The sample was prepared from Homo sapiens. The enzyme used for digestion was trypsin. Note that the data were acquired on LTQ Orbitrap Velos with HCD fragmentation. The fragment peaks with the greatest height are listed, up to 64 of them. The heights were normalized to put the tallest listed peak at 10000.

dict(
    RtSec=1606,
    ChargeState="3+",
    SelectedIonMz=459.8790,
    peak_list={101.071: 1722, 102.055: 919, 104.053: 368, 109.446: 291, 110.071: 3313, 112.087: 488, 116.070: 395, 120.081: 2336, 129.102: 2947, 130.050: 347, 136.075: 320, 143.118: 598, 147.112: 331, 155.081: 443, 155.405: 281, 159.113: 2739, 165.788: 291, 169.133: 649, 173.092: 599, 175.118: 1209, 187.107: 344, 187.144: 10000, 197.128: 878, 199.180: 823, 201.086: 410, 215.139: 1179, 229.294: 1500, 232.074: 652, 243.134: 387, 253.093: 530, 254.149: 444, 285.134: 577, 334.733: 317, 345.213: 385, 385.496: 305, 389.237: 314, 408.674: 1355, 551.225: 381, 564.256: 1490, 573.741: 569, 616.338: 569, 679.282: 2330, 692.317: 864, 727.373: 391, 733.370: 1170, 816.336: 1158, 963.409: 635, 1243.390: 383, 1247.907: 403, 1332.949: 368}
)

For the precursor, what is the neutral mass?
The expression (m/z − 1.00728) × 3 evaluates to 1376.615 Da.

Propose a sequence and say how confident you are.
1. TLEAFHDTC(+57.02)RQ (confidence 0.99)

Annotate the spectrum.
187.144 (a2); 110.071 (H immonium); 120.081 (F immonium); 679.282 (y5); 101.071 (Q immonium); 564.256 (y4); 408.674 (y6 2+); 215.139 (b2); 816.336 (y6); 102.055 (E immonium); 197.128 (b2-H2O); 963.409 (y7); 173.092 (EA-CO internal); 285.134 (FH internal); 253.093 (HD internal); 112.087 (R-NH3 immonium); 201.086 (EA internal); 243.134 (LE internal); 130.050 (y1-NH3)

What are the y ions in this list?
y4, y5, y6 and y7.

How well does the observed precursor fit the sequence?
The computed m/z is 459.8787; the error is therefore +0.6 ppm.